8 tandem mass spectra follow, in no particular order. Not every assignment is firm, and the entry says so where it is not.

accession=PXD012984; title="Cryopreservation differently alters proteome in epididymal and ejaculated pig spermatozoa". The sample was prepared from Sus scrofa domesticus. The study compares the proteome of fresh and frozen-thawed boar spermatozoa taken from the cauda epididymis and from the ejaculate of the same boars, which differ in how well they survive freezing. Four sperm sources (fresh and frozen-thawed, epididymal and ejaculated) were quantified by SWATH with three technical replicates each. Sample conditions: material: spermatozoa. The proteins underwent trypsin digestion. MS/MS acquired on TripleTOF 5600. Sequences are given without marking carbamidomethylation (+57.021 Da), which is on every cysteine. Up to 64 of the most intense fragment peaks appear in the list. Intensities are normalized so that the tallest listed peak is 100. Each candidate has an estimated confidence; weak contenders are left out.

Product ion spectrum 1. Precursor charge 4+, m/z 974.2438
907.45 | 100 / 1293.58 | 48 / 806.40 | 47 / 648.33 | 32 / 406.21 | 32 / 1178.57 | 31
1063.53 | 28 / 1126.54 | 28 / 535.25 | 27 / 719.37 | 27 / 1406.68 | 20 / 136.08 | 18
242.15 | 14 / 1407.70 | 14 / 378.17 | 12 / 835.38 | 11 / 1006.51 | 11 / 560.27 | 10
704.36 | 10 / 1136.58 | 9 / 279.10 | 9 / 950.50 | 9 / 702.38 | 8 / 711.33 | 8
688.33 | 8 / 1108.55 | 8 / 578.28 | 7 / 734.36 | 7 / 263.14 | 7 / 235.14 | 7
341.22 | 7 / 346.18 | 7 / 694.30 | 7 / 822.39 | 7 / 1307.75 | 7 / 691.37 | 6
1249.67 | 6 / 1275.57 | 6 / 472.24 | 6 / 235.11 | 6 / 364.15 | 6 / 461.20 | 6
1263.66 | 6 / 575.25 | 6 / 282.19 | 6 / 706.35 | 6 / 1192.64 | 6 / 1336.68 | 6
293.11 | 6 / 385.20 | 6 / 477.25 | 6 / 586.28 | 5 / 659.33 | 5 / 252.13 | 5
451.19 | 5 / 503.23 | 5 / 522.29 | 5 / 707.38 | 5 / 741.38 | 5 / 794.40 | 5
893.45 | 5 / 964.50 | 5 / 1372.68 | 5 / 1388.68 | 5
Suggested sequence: ASAYEALEKYPLAYVDYVTVLQIDDGVTSALEGSSR - fairly high, 90%
Elemental formula: C174H269N41O60
Mass error: +5.2 ppm
Measured neutral mass: 3892.946 Da
Marked peaks:
907.45 y_9
1293.58 y_13
806.40 y_8
648.33 y_6
406.21 y_4
1178.57 y_12
1063.53 y_11
1126.54 b_10
535.25 y_5
719.37 y_7
1406.68 y_14
136.08 immonium Y
242.15 internal LQ
1407.70 b_13
378.17 internal YVD
835.38 b_8
1006.51 y_10
704.36 b_13²⁺
279.10 internal DY
688.33 b_7-H2O
1108.55 b_10-H2O
341.22 internal VLQ
1275.57 y_13-H2O
235.11 internal AY
575.25 b_6-H2O
706.35 b_7
1336.68 b_12
293.11 internal YE
1388.68 y_14-H2O

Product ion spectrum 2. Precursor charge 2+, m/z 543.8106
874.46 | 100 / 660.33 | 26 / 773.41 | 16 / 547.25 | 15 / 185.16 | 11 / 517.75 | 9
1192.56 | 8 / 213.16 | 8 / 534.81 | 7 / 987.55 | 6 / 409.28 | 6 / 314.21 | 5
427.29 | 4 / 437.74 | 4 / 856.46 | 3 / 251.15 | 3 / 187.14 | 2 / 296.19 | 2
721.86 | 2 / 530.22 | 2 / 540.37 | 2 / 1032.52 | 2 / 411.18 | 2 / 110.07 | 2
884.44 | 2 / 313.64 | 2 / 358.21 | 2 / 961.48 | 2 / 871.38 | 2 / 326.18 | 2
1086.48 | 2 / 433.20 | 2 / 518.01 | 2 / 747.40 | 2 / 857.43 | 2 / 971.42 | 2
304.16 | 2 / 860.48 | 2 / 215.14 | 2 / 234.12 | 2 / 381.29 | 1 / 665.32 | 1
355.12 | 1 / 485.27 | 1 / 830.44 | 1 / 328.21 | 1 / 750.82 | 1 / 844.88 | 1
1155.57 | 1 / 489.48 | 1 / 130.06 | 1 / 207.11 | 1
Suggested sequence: VITLINEER - high, 99%
Elemental formula: C47H83N13O16
Mass error: -1.3 ppm
Measured neutral mass: 1085.607 Da
Marked peaks:
874.46 y_7
660.33 y_5
773.41 y_6
547.25 y_4
185.16 a_2
213.16 b_2
534.81 p-H2O²⁺
987.55 y_8
409.28 b_4-H2O
314.21 b_3
427.29 b_4
437.74 y_7²⁺
856.46 y_7-H2O
187.14 internal IT-CO
296.19 b_3-H2O
530.22 y_4-NH3
540.37 b_5
433.20 y_3
857.43 y_7-NH3
304.16 y_2
215.14 internal IT
485.27 y_8-H2O²⁺

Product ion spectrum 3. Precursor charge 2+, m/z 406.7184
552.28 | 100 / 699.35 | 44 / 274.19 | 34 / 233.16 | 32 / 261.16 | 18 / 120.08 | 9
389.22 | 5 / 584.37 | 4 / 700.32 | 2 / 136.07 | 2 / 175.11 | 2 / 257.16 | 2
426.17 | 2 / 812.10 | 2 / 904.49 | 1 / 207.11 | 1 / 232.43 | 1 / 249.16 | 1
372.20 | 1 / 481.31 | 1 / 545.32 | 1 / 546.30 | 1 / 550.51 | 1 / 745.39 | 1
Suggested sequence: FLFGSNK - very low, 30%
Measured neutral mass: 811.422 Da
Marked peaks:
552.28 b_5
233.16 a_2
261.16 b_2
120.08 immonium F

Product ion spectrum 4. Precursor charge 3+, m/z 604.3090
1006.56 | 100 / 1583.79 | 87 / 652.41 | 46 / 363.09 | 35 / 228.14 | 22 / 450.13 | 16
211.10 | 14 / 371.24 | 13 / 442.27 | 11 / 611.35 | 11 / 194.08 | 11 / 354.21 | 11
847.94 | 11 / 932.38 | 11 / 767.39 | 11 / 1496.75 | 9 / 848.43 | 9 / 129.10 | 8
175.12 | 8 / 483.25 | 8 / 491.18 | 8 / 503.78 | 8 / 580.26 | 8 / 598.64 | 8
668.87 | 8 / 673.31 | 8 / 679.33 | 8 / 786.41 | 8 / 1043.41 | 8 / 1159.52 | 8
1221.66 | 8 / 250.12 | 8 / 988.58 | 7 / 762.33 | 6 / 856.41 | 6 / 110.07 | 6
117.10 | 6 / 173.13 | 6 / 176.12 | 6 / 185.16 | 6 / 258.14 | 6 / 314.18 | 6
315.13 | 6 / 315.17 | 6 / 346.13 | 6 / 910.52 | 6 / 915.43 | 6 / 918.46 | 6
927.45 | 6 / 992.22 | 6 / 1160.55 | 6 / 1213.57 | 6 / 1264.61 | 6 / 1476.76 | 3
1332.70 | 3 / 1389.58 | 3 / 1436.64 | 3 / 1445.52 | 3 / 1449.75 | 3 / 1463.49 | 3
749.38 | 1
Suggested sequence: VQSCDSKPAGEPLAPVR - high, 99%
Elemental formula: C76H127N23O26S
Mass error: +0.5 ppm
Measured neutral mass: 1809.905 Da
Marked peaks:
1006.56 y_10
1583.79 y_15
652.41 y_6
228.14 b_2
450.13 internal SCDS
211.10 b_2-NH3
371.24 y_3
442.27 y_4
611.35 y_12²⁺
354.21 y_3-NH3
1496.75 y_14
175.12 y_1
503.78 y_10²⁺
580.26 b_11²⁺
598.64 p-NH3³⁺
668.87 y_13²⁺
1159.52 b_11
856.41 y_16²⁺
315.17 b_3

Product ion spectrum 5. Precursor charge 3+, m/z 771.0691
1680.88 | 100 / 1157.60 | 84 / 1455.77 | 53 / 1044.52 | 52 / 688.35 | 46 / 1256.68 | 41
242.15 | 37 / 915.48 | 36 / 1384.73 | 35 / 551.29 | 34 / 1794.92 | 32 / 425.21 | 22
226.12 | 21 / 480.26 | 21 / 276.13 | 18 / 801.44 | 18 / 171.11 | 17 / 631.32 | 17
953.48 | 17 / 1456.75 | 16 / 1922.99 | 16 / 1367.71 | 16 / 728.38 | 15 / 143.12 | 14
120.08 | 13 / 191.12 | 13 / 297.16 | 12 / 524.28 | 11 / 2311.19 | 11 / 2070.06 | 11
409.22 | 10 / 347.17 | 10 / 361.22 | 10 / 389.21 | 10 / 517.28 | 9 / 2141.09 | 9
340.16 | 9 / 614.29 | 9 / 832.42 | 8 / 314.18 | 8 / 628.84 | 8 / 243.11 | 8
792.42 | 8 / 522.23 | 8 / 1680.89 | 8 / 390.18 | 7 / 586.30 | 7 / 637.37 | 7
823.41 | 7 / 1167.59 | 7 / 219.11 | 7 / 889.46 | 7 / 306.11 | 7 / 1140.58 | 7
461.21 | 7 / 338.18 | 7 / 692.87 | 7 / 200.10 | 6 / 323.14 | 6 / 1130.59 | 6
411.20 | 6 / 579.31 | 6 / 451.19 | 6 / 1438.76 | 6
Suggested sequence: AVAFQNPQAQVLENLHAAAYR - high, 99%
Elemental formula: C103H159N31O30
Mass error: -0.6 ppm
Measured neutral mass: 2310.185 Da
Marked peaks:
1680.88 y_15
1157.60 y_10
1455.77 y_13
1044.52 y_9
688.35 y_6
1256.68 y_11
242.15 b_3
915.48 y_8
1384.73 y_12
551.29 y_5
1794.92 y_16
425.21 internal PQAQ
226.12 internal PQ
480.26 y_4
276.13 internal FQ
801.44 y_7
171.11 b_2
631.32 b_6
953.48 y_17-NH3²⁺
1922.99 y_17
1367.71 y_12-NH3
728.38 b_7
143.12 a_2
120.08 immonium F
191.12 internal AF-CO
297.16 internal PQA
2311.19 p
2070.06 y_18
409.22 y_3
347.17 internal AFQ
361.22 a_4
389.21 b_4
517.28 b_5
2141.09 y_19
340.16 internal QNP
614.29 b_6-NH3
832.42 y_15-NH3²⁺
628.84 y_11²⁺
243.11 internal QN
792.42 y_14²⁺
390.18 internal FQN
637.37 internal PQAQVL
219.11 internal AF
889.46 y_16-NH3²⁺
1140.58 y_10-NH3
461.21 internal AFQN
338.18 y_2
692.87 y_12²⁺
200.10 internal QA
411.20 internal NPQA
579.31 y_10²⁺
1438.76 y_13-NH3

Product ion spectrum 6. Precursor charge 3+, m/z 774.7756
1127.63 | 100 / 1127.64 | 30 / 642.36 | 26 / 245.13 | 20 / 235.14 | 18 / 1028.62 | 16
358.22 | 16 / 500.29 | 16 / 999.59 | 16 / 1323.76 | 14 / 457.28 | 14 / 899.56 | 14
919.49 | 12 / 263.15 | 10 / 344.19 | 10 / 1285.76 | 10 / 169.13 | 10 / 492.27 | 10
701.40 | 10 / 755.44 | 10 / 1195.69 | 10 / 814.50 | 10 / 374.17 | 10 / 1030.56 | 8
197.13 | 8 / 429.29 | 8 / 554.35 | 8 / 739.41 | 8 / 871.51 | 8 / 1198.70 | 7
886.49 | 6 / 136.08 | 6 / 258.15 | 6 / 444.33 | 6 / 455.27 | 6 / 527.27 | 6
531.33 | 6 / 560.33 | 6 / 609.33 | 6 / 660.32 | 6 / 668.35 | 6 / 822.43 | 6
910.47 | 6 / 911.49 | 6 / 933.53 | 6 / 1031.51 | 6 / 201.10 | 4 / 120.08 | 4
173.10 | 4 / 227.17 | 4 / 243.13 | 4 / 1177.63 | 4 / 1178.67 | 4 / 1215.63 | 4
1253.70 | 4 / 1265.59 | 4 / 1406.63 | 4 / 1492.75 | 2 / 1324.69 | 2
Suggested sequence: MLLPVFLGQPVPPETLASTLAK - high, 99%
Elemental formula: C109H180N24O29S
Mass error: -0.8 ppm
Measured neutral mass: 2321.305 Da
Marked peaks:
1127.63 y_11
245.13 b_2
358.22 b_3
1323.76 y_13
457.28 internal LPVF
701.40 b_6
1195.69 b_11
814.50 b_7
1030.56 y_10
554.35 b_5
871.51 b_8
455.27 b_4
933.53 y_9
120.08 immonium F
1178.67 b_11-NH3

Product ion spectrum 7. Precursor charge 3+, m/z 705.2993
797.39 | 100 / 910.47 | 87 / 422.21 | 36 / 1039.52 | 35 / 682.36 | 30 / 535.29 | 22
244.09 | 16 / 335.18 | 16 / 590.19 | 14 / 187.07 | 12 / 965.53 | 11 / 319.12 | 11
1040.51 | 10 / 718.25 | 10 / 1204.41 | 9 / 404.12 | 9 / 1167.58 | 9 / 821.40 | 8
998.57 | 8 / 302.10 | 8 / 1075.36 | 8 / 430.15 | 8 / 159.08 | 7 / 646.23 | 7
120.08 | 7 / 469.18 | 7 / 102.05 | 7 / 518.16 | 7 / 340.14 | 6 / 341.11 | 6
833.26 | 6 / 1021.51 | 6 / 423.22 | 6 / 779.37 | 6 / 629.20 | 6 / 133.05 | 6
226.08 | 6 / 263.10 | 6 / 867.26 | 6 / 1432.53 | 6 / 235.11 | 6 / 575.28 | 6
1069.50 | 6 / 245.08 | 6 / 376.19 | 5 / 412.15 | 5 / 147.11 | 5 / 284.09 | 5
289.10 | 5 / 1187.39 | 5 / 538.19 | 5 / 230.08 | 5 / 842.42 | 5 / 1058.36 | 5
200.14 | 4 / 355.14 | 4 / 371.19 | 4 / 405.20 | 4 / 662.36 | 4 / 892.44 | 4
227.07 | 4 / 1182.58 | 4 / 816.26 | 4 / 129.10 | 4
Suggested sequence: GEDQCQDNQELDFISGMK - high, 99%
Elemental formula: C85H132N24O35S2
Mass error: +1.5 ppm
Source protein: A-kinase anchoring protein 4 (AKAP4, A0A286ZWH7)
Measured neutral mass: 2112.876 Da
Marked peaks:
797.39 y_7
910.47 y_8
422.21 y_4
1039.52 y_9
682.36 y_6
535.29 y_5
244.09 internal DQ
335.18 y_3
590.19 b_5
187.07 b_2
718.25 b_6
1204.41 b_10
404.12 internal DQC
1167.58 y_10
302.10 b_3
1075.36 b_9
430.15 b_4
159.08 a_2
120.08 immonium F
102.05 immonium E
518.16 internal CQDN
833.26 b_7
1021.51 y_9-H2O
779.37 y_7-H2O
1432.53 b_12
575.28 y_10-H2O²⁺
245.08 internal ED
376.19 internal LDF
412.15 b_4-H2O
147.11 y_1
284.09 b_3-H2O
1187.39 b_10-NH3
230.08 internal DN
1058.36 b_9-NH3
892.44 y_8-H2O
227.07 internal ED-H2O
816.26 b_7-NH3
129.10 y_1-H2O

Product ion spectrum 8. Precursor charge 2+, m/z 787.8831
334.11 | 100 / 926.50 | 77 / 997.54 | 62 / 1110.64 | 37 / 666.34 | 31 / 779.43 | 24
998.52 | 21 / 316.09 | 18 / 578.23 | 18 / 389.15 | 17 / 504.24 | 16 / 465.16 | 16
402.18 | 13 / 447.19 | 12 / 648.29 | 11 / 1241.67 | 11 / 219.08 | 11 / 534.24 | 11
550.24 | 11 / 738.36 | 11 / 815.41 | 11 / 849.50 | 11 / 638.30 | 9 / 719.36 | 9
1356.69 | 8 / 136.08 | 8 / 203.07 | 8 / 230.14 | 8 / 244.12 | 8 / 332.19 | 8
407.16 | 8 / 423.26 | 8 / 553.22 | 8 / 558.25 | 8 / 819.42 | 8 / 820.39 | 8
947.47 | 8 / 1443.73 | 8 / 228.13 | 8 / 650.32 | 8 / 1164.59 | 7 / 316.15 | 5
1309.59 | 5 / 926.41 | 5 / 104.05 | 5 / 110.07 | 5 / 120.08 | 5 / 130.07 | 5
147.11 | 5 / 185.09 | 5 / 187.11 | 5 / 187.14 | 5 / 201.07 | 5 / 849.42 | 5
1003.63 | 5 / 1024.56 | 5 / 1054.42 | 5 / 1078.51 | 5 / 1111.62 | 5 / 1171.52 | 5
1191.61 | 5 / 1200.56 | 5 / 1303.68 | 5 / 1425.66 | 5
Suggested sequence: MSDMIAFINEYLK - high, 99%
Elemental formula: C71H111N15O21S2
Mass error: -0.2 ppm
Measured neutral mass: 1573.752 Da
Marked peaks:
334.11 b_3
926.50 y_7
997.54 y_8
1110.64 y_9
666.34 y_5
779.43 y_6
316.09 b_3-H2O
578.23 b_5
447.19 internal SDMI
1241.67 y_10
219.08 b_2
1356.69 y_11
136.08 immonium Y
203.07 internal SD
423.26 y_3
1443.73 y_12
104.05 immonium M
147.11 y_1